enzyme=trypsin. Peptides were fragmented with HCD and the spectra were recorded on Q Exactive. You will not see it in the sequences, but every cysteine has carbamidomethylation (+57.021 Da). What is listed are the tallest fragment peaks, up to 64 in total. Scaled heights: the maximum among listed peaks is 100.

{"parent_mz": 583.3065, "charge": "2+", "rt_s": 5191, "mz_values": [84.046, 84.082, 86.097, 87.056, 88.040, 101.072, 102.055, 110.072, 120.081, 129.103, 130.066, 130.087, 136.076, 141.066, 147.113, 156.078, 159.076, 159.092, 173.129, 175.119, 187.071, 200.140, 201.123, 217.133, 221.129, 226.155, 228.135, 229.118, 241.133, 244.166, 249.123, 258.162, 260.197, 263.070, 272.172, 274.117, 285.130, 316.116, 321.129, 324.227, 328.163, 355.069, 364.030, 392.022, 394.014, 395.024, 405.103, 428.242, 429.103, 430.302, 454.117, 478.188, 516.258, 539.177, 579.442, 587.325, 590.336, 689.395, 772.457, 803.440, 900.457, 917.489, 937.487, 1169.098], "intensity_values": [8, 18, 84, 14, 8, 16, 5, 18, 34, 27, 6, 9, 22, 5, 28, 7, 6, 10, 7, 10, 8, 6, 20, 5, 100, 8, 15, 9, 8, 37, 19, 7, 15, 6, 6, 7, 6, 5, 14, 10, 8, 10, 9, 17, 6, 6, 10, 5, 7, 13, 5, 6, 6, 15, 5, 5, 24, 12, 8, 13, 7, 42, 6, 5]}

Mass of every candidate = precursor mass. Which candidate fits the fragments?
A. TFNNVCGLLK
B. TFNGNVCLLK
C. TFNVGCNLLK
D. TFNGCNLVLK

A - TFNNVCGLLK.

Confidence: high
Peak identities: 147.11 [y1] | 260.20 [y2] | 430.30 [y4] | 590.34 [y5] | 689.40 [y6] | 803.44 [y7] | 917.49 [y8] | 249.12 [b2] | 129.10 [y1-H2O] | 130.09 [y1-NH3] | 900.46 [y8-NH3] | 221.13 [a2] | 328.16 [internal NNV] | 84.08 [K-NH3 immonium] | 86.10 [L/I immonium] | 87.06 [N immonium] | 120.08 [F immonium]